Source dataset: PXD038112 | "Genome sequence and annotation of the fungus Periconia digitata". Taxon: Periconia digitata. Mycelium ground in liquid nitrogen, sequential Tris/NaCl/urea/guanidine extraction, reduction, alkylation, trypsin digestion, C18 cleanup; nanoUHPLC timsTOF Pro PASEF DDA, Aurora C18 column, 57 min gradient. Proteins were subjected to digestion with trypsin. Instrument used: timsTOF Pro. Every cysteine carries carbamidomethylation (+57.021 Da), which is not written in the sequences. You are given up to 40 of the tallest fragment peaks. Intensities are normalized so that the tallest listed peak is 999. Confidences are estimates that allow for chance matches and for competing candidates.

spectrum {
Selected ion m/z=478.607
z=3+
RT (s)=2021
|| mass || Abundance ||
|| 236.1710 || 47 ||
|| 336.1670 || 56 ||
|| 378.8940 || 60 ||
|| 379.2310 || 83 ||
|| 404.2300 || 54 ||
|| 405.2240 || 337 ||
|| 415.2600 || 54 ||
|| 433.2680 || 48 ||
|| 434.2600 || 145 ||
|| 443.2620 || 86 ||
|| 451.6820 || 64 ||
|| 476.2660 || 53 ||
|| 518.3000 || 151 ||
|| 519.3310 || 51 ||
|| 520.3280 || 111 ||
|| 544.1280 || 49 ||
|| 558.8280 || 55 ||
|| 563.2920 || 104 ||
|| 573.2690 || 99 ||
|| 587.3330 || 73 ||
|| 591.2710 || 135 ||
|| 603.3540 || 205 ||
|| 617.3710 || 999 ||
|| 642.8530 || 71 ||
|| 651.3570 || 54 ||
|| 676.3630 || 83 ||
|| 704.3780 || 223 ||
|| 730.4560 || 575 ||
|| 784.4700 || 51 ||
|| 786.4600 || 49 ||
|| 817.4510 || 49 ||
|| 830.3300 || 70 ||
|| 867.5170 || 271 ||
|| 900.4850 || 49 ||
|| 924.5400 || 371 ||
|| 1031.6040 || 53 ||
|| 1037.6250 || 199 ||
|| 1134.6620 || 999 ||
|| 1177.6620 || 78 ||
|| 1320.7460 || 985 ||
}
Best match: LDAPLGHIPVFVR (0.99)
PTMs: none
Calculated mass: 1432.8191 Da
Bonds covered: 9 of 12
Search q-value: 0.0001
Protein: alpha-glucosidase (PDIGIT_LOCUS1610, A0A9W4U4C5)
Observed mass: 1432.799 Da
Cleavage: one end was not made by the enzyme
Peak assignments:
520.33  y(4)
617.37  y(5)
730.46  y(6)
867.52  y(7)
434.26  y(7)(2+)
924.54  y(8)
1037.63  y(9)
1134.66  y(10)
378.89  y(10)(3+)
603.35  y(11)(2+)
1320.75  y(12)
704.38  b(7)
817.45  b(8)
404.23  y(3)-17
405.22  PLGH internal
443.26  PVFV internal
379.23  y(10)(3+) M+1